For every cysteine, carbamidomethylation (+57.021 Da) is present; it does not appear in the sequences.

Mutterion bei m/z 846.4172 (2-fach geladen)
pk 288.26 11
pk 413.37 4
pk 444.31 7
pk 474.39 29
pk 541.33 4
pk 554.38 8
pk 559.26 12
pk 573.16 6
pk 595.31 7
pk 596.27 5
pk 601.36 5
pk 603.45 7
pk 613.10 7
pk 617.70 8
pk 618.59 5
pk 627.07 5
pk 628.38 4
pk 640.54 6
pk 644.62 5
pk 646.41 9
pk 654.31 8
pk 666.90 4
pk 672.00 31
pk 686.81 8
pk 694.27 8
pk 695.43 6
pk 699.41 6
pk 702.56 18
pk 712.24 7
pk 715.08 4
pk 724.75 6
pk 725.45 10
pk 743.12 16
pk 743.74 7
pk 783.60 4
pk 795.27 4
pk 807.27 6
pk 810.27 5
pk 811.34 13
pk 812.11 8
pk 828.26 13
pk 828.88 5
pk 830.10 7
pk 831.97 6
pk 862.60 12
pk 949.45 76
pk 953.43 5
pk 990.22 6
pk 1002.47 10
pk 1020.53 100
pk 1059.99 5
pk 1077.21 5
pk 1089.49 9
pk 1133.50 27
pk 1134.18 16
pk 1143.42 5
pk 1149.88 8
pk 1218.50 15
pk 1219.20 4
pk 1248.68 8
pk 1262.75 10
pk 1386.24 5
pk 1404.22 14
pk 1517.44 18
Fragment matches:
  288.26 y2 +LR
  474.39 y4 +SV
  603.45 y5 +E
  702.56 y6 +V
  862.60 y7 +C
  949.45 y8 +S
  1020.53 y9 +A
  1133.50 y10 +I
  1262.75 y11 +E
  559.26 b5
  672.00 b6 +I
  743.12 b7 +A
  1089.49 b10 +SCV
  1218.50 b11 +E
  1002.47 y9-H2O
  541.33 b5-H2O
  654.31 b6-H2O
  725.45 b7-H2O
Peptide: VSDQEIASCVESVLR
Posterior probability: 0.99
Molecular formula: C69H118N20O27S; Calculated mass: 1690.8196 Da; Mass error: +0.1 ppm; Matched intensity: 56%; Cleavages seen: 9 of 14; Source protein: Os04g0665500 protein (Os04g0665500, A0A0P0WG50); Protein positions: 2-16; Protein's organism: Oryza sativa; Neutral mass: 1690.820 Da

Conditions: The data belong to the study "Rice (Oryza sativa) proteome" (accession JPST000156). The origin of the sample is Oryza sativa. Experimental condition: material: undifferentiated cultured cells; extract: tryptic digest; fraction: SCX fraction 2. enzyme=trypsin. Spectra were acquired on LTQ Orbitrap. MS2 resolution: low (0.5 m/z tolerance).